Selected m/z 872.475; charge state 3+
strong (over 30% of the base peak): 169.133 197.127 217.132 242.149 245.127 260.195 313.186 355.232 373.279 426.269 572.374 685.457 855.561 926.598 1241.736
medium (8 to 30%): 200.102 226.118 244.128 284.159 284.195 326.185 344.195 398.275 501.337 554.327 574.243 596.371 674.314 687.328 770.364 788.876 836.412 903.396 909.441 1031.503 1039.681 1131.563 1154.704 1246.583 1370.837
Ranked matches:
#1 FPVSNEKDLTDKSDIAGILAQLLK (near certain)
PTMs: none
Calculated mass: 2614.4218 Da
Matched intensity: 86%
Bond coverage: 16 of 23
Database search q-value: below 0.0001
Protein match: Peptidase family M16 domain protein (Fjoh_2253, A5FHP1)
Protein positions: 520-543
Measured neutral mass: 2614.403 Da
Order not fixed by the main ion series: F1-P2, S4-E6, K7-T10, L23-K24
Peak annotations: 260.195 -> y(2) | 373.279 -> y(3) | 501.337 -> y(4) | 572.374 -> y(5) | 685.457 -> y(6) | 855.561 -> y(8) | 926.598 -> y(9) | 1039.681 -> y(10) | 1154.704 -> y(11) | 1241.736 -> y(12) | 245.127 -> b(2) | 344.195 -> b(3) | 674.314 -> b(6) | 1131.563 -> b(10) | 1246.583 -> b(11) | 788.876 -> b(14)(2+) | 909.441 -> b(17)(2+) | 326.185 -> b(3)-18 | 836.412 -> b(15)-18(2+) | 217.132 -> a(2) | 169.133 -> int PV-28 | 197.127 -> int PV | 200.102 -> int AQ | 242.149 -> int QL | 244.128 -> int KD | 284.159 -> int PVS | 284.195 -> int GIL | 313.186 -> int LAQ | 355.232 -> int QLL | 426.269 -> int ILAQ

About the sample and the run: Organism(s): Flavobacterium johnsoniae UW101. Sample details: strain: UW101; material: soluble fraction; extract: SDS-PAGE gel bands, trypsin digest. The protease used was trypsin. The mass spectrometer used for acquisition was Orbitrap Fusion Lumos.